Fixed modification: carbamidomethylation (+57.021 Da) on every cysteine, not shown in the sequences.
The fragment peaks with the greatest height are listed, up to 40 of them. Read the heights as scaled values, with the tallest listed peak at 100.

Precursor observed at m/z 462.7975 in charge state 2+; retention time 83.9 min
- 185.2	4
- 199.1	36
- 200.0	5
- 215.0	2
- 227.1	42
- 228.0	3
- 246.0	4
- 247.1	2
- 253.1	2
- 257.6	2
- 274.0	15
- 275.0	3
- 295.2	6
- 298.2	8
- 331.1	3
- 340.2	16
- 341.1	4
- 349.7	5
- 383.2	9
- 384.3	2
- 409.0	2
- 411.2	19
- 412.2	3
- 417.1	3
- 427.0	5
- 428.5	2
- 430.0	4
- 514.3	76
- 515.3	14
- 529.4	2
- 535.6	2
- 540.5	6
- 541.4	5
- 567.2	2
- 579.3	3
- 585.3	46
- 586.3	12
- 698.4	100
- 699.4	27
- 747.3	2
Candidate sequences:
- LLLAPRLE [high]
Modifications: none | Chemical formula: C43H77N11O11 | Theoretical neutral mass: 923.5804 Da | Precursor error: +0.0 ppm | Explained intensity: 81% | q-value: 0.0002 | Species: Schizosaccharomyces pombe | Observed mass: 923.580 Da | Residues whose order the peaks leave open: R6-E8
Fragment assignments: 417.1 is y(3)+ | 514.3 is y(4)+ | 257.6 is y(4)++ | 585.3 is y(5)+ | 698.4 is y(6)+ | 349.7 is y(6)++ | 227.1 is b(2)+ | 340.2 is b(3)+ | 411.2 is b(4)+ | 567.2 is y(5)-H2O+ | 199.1 is a(2)+ | 383.2 is a(4)+ | 412.2 is b(4)+ isotope | 515.3 is y(4)+ isotope | 586.3 is y(5)+ isotope | 699.4 is y(6)+ isotope

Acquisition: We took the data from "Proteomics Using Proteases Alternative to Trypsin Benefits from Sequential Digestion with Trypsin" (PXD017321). Source organism: Schizosaccharomyces pombe OY26. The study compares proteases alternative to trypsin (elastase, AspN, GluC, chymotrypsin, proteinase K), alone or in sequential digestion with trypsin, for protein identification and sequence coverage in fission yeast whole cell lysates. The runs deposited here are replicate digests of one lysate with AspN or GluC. Experimental condition: strain: oy26; material: whole cell lysate; extract: in-gel digest with GluC. enzyme=Glu-C. MS instrument: LTQ Orbitrap Elite | fragmentation: CID. MS2 resolution: low (0.5 m/z tolerance).